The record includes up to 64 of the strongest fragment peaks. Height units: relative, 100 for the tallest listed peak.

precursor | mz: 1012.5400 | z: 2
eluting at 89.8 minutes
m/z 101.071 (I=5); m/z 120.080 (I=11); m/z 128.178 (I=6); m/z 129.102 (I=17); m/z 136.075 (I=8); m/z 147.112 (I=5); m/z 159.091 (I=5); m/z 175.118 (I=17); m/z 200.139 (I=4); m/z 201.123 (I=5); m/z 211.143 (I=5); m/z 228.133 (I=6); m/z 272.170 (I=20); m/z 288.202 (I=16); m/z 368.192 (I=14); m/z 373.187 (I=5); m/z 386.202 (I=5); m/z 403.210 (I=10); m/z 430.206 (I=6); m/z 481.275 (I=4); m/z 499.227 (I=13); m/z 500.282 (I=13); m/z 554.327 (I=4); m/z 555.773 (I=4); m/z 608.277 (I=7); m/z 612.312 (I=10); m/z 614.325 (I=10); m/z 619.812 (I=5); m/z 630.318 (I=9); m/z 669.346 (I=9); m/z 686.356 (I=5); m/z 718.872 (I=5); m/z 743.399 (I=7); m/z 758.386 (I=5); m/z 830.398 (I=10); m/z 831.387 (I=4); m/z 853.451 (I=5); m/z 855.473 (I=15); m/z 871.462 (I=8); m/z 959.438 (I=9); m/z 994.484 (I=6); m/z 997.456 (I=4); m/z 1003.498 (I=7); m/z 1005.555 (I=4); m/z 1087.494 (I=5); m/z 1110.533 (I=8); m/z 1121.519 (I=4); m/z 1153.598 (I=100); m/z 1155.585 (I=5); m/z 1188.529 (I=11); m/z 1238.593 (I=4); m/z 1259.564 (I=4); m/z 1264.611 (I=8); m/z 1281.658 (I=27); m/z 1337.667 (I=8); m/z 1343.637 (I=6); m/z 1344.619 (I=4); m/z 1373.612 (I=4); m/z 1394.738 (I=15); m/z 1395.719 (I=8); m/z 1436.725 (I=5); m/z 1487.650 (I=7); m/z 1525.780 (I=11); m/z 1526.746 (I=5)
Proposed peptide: LSLGGAMLQPSNPELLMPR (very strong, 99%)
Molecular formula: C88H150N24O26S2; Bond coverage: 9 of 18; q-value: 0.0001; Protein: Uncharacterized protein (AXG93_1847s1310, A0A176VFI7); Residues: 280-298; Taxon: Marchantia polymorpha
Fragment ions: 175.118: y_1; 272.170: y_2; 403.210: y_3; 855.473: y_7; 1153.598: y_10; 1281.658: y_11; 1394.738: y_12; 1525.780: y_13; 201.123: b_2; 630.318: b_7; 871.462: b_9; 481.275: b_6-H2O; 612.312: b_7-H2O; 853.451: b_9-H2O; 228.133: internal LGG; 373.187: internal MLQ; 101.071: Q immonium
Probably co-isolated: KPTEGPQQMIQVVLNNATQETDNPDLR, charge 3, m/z 1012.84; its peaks: 288.202: y_2; 500.282: y_4; 614.325: y_5; 830.398: y_7; 959.438: y_8; 1087.494: y_9

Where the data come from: Organism of origin: Marchantia polymorpha. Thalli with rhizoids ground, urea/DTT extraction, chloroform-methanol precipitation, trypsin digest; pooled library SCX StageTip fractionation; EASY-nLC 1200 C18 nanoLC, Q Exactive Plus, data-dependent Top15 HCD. Sample conditions: run type: fraction series; material: thallus with rhizoids; pooled conditions: Tak-1, Tak-2, Mpfer-1, Mpmri-1; extract: strong cation exchange fractionation; fraction: SCX fraction 8. Enzyme used for proteolysis: trypsin. Acquisition: HCD on Q Exactive Plus.